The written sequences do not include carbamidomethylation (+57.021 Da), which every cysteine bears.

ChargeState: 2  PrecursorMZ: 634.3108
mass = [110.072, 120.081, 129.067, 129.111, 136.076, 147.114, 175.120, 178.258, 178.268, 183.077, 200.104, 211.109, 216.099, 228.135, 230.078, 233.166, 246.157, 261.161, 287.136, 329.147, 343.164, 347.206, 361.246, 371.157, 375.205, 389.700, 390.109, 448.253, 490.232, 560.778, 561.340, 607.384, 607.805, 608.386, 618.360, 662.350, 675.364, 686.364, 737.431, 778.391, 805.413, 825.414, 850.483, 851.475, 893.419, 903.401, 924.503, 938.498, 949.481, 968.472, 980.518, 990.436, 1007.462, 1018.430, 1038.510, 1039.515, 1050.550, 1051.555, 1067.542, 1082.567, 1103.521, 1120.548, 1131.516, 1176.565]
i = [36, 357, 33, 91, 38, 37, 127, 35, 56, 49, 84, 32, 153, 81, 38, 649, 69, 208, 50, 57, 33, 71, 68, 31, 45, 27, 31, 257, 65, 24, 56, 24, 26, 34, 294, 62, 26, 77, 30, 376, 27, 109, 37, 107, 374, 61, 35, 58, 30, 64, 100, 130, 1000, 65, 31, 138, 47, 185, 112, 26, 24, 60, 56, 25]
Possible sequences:
- FLNDCGITTAR	near certain
Chemical formula: C53H86N16O18S; Calculated mass: 1266.6027 Da; Mass error: +3.4 ppm; Share of listed intensity explained: 65%; Backbone bonds with an ion: 10 of 10; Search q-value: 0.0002; Source protein: N5-carboxyaminoimidazole ribonucleotide synthase (purK, Q2K4E8); Location: 125-135; Species: Rhizobium etli; Precursor neutral mass: 1266.607 Da
Matched peaks: 1007.462 is y9, 233.166 is a2, 778.391 is y7, 893.419 is y8, 120.081 is immonium F, 618.360 is y6, 448.253 is y4, 261.161 is b2, 990.436 is y9-17, 175.120 is y1, 228.135 is internal-LN, 347.206 is y3, 246.157 is y2, 490.232 is b4, 903.401 is b8-18, 1120.548 is y10, 561.340 is y5, 375.205 is b3, 230.078 is internal-ND, 343.164 is internal-LND, 390.109 is internal-NDC, 389.700 is y7^2+, 560.778 is y10^2+, 1103.521 is y10-17

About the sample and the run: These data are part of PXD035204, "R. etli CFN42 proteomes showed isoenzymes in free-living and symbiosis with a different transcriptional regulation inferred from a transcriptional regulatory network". The sample comes from Rhizobium etli CFN 42. The sample: strain: CFN42; material: bacteroids from root nodules; setting: symbiosis with Phaseolus vulgaris; time: 18 days post-inoculation. The digestion used trypsin. The measurements used LTQ as the mass spectrometer and HCD for fragmentation.